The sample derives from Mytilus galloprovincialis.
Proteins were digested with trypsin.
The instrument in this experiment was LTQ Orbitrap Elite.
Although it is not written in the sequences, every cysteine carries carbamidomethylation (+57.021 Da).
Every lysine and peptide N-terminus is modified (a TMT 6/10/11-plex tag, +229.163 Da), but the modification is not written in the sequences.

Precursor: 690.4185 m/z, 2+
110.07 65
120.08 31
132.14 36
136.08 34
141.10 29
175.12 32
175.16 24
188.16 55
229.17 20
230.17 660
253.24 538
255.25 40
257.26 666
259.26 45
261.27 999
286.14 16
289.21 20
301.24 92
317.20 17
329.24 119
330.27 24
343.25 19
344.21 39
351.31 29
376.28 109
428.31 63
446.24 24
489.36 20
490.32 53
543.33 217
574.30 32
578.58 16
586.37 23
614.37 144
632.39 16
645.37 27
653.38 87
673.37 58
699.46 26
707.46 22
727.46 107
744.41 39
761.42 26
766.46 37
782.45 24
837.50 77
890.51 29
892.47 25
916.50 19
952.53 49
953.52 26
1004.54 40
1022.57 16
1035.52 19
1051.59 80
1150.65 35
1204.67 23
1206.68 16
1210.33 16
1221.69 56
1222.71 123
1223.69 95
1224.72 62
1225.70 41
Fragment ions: 136.08: immonium Y; 230.17: intact tag; 286.14: int(VDA); 301.24: a1; 329.24: b1; 376.28: y1; 428.31: b2; 490.32: y2; 543.33: b3; 586.37: a4; 614.37: b4; 653.38: y3; 699.46: a5; 727.46: b5; 766.46: y4; 837.50: y5; 890.51: b6; 952.53: y6; 1051.59: y7
Likeliest peptide: VVDALYNK (0.99)
Mods: only the fixed ones; Molecular formula: C58[13C]8H108N12[15N]2O17; Calculated monoisotopic mass: 1378.8226 Da; Precursor error: -0.1 ppm; Bonds covered: 7 of 7; From protein: 26S proteasome regulatory subunit N6 (MGAL_10B067305, A0A8B6CCJ8); Protein positions: 406-413; Species: Mytilus galloprovincialis; Measured neutral mass: 1378.822 Da; Stretches of unproven order: none